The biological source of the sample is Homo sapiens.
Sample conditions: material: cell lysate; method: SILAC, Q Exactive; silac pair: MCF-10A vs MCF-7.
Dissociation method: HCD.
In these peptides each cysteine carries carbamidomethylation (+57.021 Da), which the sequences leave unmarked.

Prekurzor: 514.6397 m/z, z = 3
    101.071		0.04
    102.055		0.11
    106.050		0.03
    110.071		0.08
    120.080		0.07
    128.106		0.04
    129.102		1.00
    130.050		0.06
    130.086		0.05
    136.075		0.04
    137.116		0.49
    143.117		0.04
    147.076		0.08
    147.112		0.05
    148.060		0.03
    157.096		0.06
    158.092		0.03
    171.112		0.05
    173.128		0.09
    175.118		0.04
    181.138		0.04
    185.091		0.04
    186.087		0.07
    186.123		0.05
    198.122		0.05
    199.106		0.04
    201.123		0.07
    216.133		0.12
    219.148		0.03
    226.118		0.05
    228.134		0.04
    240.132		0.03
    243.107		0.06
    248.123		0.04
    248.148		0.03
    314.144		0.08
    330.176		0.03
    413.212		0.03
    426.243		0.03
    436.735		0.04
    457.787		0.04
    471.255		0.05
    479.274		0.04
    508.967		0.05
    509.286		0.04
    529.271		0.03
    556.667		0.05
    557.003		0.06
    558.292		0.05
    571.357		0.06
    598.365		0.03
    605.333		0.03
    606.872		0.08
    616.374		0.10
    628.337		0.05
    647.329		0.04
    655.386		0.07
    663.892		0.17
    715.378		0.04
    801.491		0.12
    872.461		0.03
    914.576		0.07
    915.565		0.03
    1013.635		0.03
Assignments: 129.102 (y1-H2O), 130.086 (y1-NH3), 147.112 (y1), 198.122 (b2-H2O), 199.106 (b2-NH3), 216.133 (b2), 228.134 (internal GAV), 243.107 (internal NAG), 314.144 (internal NAGA), 330.176 (b3), 457.787 (y9++), 508.967 (p-NH3+++), 529.271 (b6), 571.357 (y12++), 598.365 (y13-NH3++), 606.872 (y13++), 616.374 (y6), 628.337 (b7), 655.386 (y14-NH3++), 663.892 (y14++), 801.491 (y8), 914.576 (y9), 1013.635 (y10)
Suggested sequence: SKNAGAVIGKGGKNIK (confidence 99%)
Molecular formula: C66H120N22O20 | Calculated monoisotopic mass: 1540.9049 Da | Error: -5.0 ppm | Explained intensity: 50% | Bonds covered: 8 of 15 | Species: Homo sapiens | Order not shown by the fragments: S1-K2, G5-A6, G9-K10, G11-I15